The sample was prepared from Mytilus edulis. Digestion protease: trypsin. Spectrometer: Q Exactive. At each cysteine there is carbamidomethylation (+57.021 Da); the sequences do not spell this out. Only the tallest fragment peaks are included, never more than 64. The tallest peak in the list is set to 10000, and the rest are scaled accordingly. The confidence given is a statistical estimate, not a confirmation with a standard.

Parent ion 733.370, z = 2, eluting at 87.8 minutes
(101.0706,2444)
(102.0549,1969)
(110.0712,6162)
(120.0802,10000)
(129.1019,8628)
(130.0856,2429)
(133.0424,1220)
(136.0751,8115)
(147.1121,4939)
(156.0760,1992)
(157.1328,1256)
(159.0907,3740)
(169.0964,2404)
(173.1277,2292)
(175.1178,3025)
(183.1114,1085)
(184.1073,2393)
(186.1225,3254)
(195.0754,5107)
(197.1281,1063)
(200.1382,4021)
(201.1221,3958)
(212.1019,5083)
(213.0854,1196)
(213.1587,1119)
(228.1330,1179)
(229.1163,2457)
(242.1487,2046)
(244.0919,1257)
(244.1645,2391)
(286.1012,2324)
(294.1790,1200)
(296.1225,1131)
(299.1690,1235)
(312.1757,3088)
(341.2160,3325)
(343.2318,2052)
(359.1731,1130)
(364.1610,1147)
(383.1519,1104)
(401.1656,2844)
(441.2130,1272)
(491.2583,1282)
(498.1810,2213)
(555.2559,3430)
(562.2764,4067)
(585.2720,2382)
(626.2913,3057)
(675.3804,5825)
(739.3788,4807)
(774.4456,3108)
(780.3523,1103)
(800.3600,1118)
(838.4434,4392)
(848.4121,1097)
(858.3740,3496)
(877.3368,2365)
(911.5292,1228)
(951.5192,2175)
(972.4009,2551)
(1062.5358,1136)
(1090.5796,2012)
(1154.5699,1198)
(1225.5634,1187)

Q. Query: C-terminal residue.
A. That is lysine (K).

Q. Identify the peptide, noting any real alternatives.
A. NPTSDLVLANM(+15.99)FK
Conf.: near certain
Other contenders: none in contention

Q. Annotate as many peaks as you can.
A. {"imm. F": 120.08, "y1-H2O": 129.10, "y1-NH3": 130.09, "y1": 147.11, "a2": 184.11, "b2-NH3": 195.08, "b2": 212.10, "y2": 294.18, "b3-NH3": 296.12, "LAN internal": 299.17, "b4-NH3": 383.15, "PTSD internal": 401.17, "y3": 441.21, "y4-CH4SO": 491.26, "b5-NH3": 498.18, "y4": 555.26, "y5": 626.29, "y6-CH4SO": 675.38, "y6": 739.38, "y7-CH4SO": 774.45, "y7": 838.44, "y8": 951.52}

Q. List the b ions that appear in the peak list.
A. b2.

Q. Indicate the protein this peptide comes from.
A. Peptidase M28 domain-containing protein (MEDL_18394, A0A8S3R3M9), residues 225 to 237.

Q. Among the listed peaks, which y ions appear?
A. y1, y2, y3, y4, y5, y6, y7 and y8.